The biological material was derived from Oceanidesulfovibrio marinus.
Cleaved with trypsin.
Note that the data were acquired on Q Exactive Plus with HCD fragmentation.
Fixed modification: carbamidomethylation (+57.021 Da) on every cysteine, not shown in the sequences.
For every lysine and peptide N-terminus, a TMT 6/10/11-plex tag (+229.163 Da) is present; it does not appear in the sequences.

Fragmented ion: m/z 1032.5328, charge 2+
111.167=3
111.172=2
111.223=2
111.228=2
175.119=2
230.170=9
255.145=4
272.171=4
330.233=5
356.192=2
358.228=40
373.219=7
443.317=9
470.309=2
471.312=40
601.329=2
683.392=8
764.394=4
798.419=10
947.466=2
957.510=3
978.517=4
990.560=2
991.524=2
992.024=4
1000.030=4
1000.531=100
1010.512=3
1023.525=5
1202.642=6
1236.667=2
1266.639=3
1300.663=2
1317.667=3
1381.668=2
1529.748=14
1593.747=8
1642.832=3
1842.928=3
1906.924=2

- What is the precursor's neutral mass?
  2063.051 Da, the result of (m/z minus 1.00728) times 2.

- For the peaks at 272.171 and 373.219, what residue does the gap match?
  The observed gap, 101.048, agrees with the residue mass of threonine (T), 101.048.

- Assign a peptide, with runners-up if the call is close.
  QIPDDM(ox)ELIYVETPR (prob. 99%)

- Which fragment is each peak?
  175.12 -> y1; 230.17 -> cleaved tag; 255.15 -> y2-NH3; 272.17 -> y2; 330.23 -> a1; 356.19 -> y3-NH3; 358.23 -> b1; 373.22 -> y3; 443.32 -> a2; 471.31 -> b2; 601.33 -> y5; 683.39 -> b4; 764.39 -> y6; 798.42 -> b5; 990.56 -> y8; 1000.53 -> precursor-CH4SO++; 1023.53 -> precursor-H2O++; 1202.64 -> y10-CH4SO; 1236.67 -> b9-CH4SO; 1266.64 -> y10; 1300.66 -> b9; 1317.67 -> y11-CH4SO; 1381.67 -> y11; 1529.75 -> y13-CH4SO; 1593.75 -> y13; 1642.83 -> y14-CH4SO

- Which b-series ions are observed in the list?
  b1, b2, b4, b5 and b9.

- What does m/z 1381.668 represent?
  m/z: 1381.668 | Ion: y11 | Description: the last 11 residues (DMELIYVETPR), charge 1+

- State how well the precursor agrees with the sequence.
  theoretical_mz=1032.5297; error=+3.0 ppm.

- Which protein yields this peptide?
  2Fe-2S iron-sulfur cluster binding domain-containing protein (E8L03_11880, A0ABX6NH41), residues 843 to 857 (not unique: other genes encoding it, 1).